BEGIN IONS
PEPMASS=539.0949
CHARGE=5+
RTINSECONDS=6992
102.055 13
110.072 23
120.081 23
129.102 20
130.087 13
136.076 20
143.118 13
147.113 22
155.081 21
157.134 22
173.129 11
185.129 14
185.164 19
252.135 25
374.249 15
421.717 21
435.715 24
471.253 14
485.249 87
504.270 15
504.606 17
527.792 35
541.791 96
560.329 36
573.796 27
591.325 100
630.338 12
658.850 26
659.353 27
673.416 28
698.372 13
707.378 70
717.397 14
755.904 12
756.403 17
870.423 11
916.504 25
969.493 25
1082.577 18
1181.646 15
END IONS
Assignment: IVHDYRQGIVPPGLTENELWRAK
Confidence in the match: almost certain
Modifications: none
Molecular formula: C122H191N35O34
Mass error: +3.3 ppm
Intensity explained: 81%
Bonds covered: 12 of 22
Observed mass: 2690.438 Da
Peak identities: 102.055 -> E immonium, 110.072 -> H immonium, 129.102 -> y1-H2O, 130.087 -> y1-NH3, 136.076 -> Y immonium, 147.113 -> y1, 155.081 -> int PG, 185.164 -> a2, 252.135 -> int PPG, 374.249 -> y3, 485.249 -> b8²⁺, 504.270 -> y13³⁺, 504.606 -> y13³⁺ M+1, 541.791 -> b9²⁺, 560.329 -> y4, 573.796 -> y9²⁺, 591.325 -> b10²⁺, 630.338 -> y10²⁺, 658.850 -> y11²⁺, 659.353 -> y11²⁺ M+1, 673.416 -> y5, 698.372 -> y12-H2O²⁺, 707.378 -> y12²⁺, 755.904 -> y13²⁺, 756.403 -> y13²⁺ M+1, 916.504 -> y7, 969.493 -> b8, 1082.577 -> b9, 1181.646 -> b10

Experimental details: Origin (species): Homo sapiens. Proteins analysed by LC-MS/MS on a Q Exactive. The sample: method: Q Exactive, LC-MS/MS. The digest was prepared with trypsin. The fragmentation method was HCD.